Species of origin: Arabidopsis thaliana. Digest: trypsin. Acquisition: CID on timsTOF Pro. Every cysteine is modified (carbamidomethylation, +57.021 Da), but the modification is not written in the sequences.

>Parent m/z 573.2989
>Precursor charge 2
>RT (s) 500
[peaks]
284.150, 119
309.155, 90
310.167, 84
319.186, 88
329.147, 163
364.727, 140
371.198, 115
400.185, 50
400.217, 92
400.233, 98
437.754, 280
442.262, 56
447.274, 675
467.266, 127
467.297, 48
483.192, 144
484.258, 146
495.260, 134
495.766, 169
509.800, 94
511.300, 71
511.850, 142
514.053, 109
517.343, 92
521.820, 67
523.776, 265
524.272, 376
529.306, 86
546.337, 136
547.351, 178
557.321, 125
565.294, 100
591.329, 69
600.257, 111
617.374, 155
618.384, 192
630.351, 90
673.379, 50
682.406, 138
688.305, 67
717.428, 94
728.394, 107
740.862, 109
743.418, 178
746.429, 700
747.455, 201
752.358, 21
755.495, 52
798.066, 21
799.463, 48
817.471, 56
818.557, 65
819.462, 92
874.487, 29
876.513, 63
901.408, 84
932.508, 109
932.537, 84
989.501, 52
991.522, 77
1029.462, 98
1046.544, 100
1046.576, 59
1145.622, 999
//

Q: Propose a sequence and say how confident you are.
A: VGN(deam)GAEAVKGSR (prob. 0.95)

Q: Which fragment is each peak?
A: b4 329.15 | b5 400.19 | y8-H2O(2+) 400.23 | y4 447.27 | y10(2+) 495.26 | y11(2+) 523.78 | y5-NH3 529.31 | y5 546.34 | b7 600.26 | y6 617.37 | y7-H2O 728.39 | y7 746.43 | y8 817.47 | y9 874.49 | y10 989.50 | y11 1046.54